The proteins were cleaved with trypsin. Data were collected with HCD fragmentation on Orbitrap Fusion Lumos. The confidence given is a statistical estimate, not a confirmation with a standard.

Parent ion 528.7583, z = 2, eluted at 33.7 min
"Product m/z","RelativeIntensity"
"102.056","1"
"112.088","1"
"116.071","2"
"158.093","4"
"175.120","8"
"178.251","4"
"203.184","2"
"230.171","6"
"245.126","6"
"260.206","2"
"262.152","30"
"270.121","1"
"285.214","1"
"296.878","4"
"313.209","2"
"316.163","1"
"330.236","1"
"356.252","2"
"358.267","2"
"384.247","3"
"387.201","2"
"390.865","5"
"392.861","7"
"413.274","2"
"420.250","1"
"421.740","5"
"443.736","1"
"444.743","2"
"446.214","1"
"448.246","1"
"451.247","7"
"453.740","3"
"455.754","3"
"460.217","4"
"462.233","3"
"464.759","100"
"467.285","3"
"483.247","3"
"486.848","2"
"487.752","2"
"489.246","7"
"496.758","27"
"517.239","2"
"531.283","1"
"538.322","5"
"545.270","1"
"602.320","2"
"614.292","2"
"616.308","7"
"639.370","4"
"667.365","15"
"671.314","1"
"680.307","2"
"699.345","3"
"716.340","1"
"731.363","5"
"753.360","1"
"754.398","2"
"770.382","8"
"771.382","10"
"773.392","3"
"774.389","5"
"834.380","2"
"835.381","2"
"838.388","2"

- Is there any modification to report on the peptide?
  Yes. Modification entry: a TMT 6/10/11-plex tag on the N-terminus, oxidation on M1 and oxidation on M3.

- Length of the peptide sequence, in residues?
  Length: 7 residues.

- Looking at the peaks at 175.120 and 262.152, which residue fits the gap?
  The residue matching the gap of 87.032 is serine (S), residue mass 87.032.

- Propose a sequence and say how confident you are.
    (+229.16)-M(+15.99)AM(+15.99)AESR: very high, 99%

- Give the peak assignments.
  262.152 = y2, 496.758 = precursor-CH4SO++, 175.120 = y1, 616.308 = y6-CH4SO, 230.171 = cleaved tag, 245.126 = y2-NH3, 731.363 = b5-CH4SO, 158.093 = y1-NH3, 462.233 = y4, 384.247 = b2-CH4SO, 680.307 = y6, 602.320 = b4-CH4SO, 531.283 = b3-CH4SO, 545.270 = y5-CH4SO, 448.246 = b2, 112.088 = imm(R-NH3), 102.056 = imm(E), 420.250 = a2